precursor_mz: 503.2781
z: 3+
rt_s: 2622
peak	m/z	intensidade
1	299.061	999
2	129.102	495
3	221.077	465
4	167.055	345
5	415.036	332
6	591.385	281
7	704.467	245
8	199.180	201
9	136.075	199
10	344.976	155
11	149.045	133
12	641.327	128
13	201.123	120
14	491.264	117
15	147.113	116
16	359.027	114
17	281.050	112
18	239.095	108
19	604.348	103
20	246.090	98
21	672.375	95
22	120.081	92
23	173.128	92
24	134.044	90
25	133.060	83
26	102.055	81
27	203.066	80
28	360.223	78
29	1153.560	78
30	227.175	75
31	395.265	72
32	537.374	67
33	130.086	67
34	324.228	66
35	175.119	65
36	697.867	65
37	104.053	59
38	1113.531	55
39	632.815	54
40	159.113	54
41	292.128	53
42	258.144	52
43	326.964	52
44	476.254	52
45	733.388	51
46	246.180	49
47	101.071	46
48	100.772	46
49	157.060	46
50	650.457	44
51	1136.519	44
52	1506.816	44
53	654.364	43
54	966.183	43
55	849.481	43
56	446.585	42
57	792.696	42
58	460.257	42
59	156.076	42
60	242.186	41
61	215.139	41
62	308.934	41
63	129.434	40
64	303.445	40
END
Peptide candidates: {"LLKEYQELMNVK": 0.99}
Modified residues: none
Mass error: +0.6 ppm
Share of listed intensity explained: 28%
Cleavages seen: 9 of 11
Measured neutral mass: 1506.812 Da
Interpreted peaks: 101.07 [immonium Q]; 102.06 [immonium E]; 104.05 [immonium M]; 129.10 [y1-H2O]; 130.09 [y1-NH3]; 136.08 [immonium Y]; 147.11 [y1]; 199.18 [a2]; 227.18 [b2]; 246.18 [y2]; 360.22 [y3]; 491.26 [y4]; 604.35 [y5]; 632.82 [y10-NH3++]; 641.33 [y10++]; 697.87 [y11++]; 733.39 [y6]; 1136.52 [y9-NH3]; 1153.56 [y9]

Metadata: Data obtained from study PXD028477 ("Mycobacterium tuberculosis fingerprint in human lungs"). Species listed for the study: Homo sapiens and Mycobacterium tuberculosis H37Rv. The sample: material: exhaled breath condensate; extract: total protein, trypsin digest. The protease here was trypsin. Instrument: Q Exactive HF-X.